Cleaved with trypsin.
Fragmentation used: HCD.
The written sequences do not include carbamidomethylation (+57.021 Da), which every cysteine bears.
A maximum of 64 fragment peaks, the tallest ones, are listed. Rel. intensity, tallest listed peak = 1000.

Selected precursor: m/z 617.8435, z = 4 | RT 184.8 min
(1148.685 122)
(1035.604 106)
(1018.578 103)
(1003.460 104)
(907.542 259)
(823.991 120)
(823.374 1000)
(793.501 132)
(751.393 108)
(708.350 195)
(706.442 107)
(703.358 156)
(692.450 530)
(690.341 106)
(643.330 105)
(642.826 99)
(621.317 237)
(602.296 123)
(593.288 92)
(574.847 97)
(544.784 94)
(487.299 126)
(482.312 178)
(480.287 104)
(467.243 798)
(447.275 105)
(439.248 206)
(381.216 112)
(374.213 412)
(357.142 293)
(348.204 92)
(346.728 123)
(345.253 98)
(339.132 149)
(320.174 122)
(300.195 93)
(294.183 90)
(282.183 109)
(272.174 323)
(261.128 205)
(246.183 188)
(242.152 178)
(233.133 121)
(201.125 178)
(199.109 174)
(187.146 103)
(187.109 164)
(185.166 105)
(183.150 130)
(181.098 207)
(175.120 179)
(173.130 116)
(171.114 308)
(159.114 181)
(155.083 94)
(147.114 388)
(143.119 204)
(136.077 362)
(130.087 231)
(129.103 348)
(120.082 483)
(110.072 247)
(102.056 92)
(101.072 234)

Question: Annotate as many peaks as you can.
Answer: 147.114 y1 +K; 246.183 y2 +V; 345.253 y3 +V; 173.130 y3++; 482.312 y4 +H; 692.450 y6 +PI; 346.728 y6++; 793.501 y7 +T; 907.542 y8 +N; 1035.604 y9 +Q; 1148.685 y10 +L; 574.847 y10++; 320.174 b2 +RY; 467.243 b3 +F; 621.317 b5 +PG; 708.350 b6 +S; 823.374 b7 +D; 129.103 y1-H2O; 130.087 y1-NH3; 1018.578 y9-NH3; 690.341 b6-H2O; 1003.460 b9-H2O; 602.296 b11-H2O++; 439.248 a3; 155.083 internal PG; 159.114 internal SV-CO; 171.114 internal PT-CO; 181.098 internal PT-H2O; 187.109 internal SV; 199.109 internal PT; 201.125 internal LS; 242.152 internal LQ; 282.183 internal LSV-H2O; 300.195 internal LSV; 348.204 internal PIH; 357.142 internal PGSD; 447.275 internal PIHV; 101.072 Q immonium; 110.072 H immonium; 120.082 F immonium; 136.077 Y immonium

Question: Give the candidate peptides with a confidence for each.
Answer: RYFPGSDPTLSVLQNTPIHVVK - almost certain

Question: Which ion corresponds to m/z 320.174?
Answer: The m/z 320.174 peak is b2, meaning the first 2 residues (RY), charge 1+.